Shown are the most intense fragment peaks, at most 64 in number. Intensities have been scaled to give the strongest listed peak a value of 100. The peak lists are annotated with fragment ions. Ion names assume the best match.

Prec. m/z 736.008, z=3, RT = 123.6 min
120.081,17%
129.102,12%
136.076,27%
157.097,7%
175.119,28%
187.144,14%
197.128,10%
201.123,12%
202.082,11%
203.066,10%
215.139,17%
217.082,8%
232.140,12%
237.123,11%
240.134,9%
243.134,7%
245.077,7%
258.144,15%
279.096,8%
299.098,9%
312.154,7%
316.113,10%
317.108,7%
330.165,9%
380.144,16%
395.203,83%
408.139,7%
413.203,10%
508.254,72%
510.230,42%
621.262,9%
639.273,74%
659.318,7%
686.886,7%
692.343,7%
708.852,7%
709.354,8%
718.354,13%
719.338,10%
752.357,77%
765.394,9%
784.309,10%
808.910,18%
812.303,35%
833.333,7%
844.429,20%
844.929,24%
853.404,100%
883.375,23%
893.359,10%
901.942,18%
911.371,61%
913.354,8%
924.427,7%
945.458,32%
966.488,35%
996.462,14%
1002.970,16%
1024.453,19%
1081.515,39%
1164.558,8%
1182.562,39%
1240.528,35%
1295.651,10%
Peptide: unknown

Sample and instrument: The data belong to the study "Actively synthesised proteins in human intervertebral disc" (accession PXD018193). The sample comes from Homo sapiens. Sample conditions: material: annulus fibrosus; treatment: ex vivo explant culture with heavy arginine and lysine in hypoxia (1% oxygen); time: 7 days; medium: arginine- and lysine-free alpha-MEM with 10% dialysed FBS, Arg6 and Lys4. Protein cleavage by trypsin. Run on Orbitrap Fusion Lumos, fragmented with HCD.